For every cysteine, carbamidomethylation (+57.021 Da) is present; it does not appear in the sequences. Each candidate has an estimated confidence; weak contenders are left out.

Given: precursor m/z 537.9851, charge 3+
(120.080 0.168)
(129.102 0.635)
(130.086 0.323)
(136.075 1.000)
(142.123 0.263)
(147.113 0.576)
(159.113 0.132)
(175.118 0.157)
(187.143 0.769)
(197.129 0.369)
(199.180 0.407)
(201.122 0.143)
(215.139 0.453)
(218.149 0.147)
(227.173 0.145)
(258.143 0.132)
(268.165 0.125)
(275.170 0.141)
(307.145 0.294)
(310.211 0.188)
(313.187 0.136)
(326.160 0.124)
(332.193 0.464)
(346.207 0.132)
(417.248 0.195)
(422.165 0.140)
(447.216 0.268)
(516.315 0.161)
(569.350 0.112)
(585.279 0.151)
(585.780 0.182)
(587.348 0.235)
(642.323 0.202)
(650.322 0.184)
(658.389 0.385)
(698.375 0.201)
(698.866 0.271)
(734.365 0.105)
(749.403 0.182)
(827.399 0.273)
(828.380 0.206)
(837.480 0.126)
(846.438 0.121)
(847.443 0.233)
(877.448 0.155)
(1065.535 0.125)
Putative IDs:
  TSKPGLLASVAAVAAQK [90%]
Modifications: none | Formula: C71H126N20O22 | Calculated monoisotopic mass: 1610.9356 Da | Matched intensity: 28% | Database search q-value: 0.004 | Neutral mass: 1610.933 Da | Order not fixed by the main ion series: T1-V10
Explained peaks:
(120.080 0.168) = none
(129.102 0.635) = y(1)-H2O
(130.086 0.323) = y(1)-NH3
(136.075 1.000) = none
(142.123 0.263) = none
(147.113 0.576) = y(1)
(159.113 0.132) = none
(175.118 0.157) = none
(187.143 0.769) = none
(197.129 0.369) = none
(199.180 0.407) = none
(201.122 0.143) = none
(215.139 0.453) = none
(218.149 0.147) = none
(227.173 0.145) = none
(258.143 0.132) = y(2)-NH3
(268.165 0.125) = int PGL
(275.170 0.141) = y(2)
(307.145 0.294) = none
(310.211 0.188) = none
(313.187 0.136) = int SKP
(326.160 0.124) = none
(332.193 0.464) = none
(346.207 0.132) = y(3)
(417.248 0.195) = y(4)
(422.165 0.140) = none
(447.216 0.268) = none
(516.315 0.161) = y(5)
(569.350 0.112) = none
(585.279 0.151) = none
(585.780 0.182) = none
(587.348 0.235) = y(6)
(642.323 0.202) = none
(650.322 0.184) = none
(658.389 0.385) = y(7)
(698.375 0.201) = none
(698.866 0.271) = none
(734.365 0.105) = none
(749.403 0.182) = none
(827.399 0.273) = none
(828.380 0.206) = none
(837.480 0.126) = b(9)-H2O
(846.438 0.121) = none
(847.443 0.233) = none
(877.448 0.155) = none
(1065.535 0.125) = none

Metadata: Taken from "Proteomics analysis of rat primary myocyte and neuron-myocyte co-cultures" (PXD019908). Sample from Rattus norvegicus. Peptides were produced with trypsin as the protease. These spectra were measured on Q Exactive.